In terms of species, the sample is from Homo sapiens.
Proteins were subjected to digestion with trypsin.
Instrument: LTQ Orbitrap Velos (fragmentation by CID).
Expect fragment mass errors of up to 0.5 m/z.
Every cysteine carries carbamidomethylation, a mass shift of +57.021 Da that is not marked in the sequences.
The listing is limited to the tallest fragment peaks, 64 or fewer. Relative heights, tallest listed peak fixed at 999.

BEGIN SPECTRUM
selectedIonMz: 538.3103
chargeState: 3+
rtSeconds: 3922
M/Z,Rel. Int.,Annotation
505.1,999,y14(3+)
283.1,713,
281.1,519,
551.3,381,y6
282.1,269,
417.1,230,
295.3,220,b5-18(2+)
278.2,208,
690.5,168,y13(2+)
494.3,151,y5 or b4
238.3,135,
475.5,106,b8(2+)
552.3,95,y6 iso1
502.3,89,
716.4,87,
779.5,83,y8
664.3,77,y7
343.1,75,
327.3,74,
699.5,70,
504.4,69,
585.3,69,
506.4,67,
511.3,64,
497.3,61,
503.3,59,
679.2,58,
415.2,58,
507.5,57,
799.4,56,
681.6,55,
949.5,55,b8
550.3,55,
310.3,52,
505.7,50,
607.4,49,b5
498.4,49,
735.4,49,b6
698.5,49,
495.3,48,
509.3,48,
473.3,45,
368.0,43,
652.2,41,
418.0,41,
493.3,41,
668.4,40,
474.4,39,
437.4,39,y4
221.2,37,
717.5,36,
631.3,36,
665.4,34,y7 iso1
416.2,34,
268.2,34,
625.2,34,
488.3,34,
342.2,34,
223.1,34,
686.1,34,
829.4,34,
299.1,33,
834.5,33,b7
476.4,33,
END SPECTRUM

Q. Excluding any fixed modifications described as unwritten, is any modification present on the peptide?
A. Yes, this peptide carries a SILAC label on K2 and a SILAC label on K15.

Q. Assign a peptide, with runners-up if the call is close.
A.
1. TK[Label:2H(4)]PYIQVDIGGGQTK[Label:2H(4)], firm

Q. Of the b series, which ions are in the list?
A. b5, b6, b7 and b8.

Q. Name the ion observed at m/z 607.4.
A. Ion b5 is the peak at m/z 607.4: the first 5 residues (TKPYI), charge 1+.

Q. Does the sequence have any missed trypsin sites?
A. None were missed.

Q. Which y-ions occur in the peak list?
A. y4, y6, y7, y8, y13 and y14.